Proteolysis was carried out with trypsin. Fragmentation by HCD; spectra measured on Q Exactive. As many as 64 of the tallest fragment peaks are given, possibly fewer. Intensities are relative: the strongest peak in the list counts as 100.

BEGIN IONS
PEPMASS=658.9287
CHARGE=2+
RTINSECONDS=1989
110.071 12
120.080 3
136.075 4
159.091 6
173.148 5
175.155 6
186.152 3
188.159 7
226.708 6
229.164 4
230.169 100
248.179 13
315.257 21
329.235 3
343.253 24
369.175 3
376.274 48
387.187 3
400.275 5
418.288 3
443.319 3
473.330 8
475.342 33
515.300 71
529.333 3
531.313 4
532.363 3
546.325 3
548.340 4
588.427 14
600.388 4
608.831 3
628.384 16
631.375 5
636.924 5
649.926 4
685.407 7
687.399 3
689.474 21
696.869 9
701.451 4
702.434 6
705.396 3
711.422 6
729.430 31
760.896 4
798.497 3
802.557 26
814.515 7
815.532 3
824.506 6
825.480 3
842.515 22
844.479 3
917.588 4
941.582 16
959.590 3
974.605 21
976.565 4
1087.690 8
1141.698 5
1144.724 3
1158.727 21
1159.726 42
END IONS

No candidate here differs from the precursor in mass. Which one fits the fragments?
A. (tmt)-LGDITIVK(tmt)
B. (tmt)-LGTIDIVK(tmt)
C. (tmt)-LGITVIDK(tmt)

A

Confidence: confident
Fragment ions:
ion	m/z
intact tag	230.169
a1	315.257
b1	343.253
y1	376.274
int. GDIT	387.187
b2	400.275
y2	475.342
b3	515.300
y3	588.427
a4	600.388
b4	628.384
precursor-H2O^2	649.926
y4	689.474
b5-H2O	711.422
b5	729.430
y5	802.557
a6	814.515
a6 13C	815.532
b6-H2O	824.506
b6	842.515
y6	917.588
b7	941.582
y7	974.605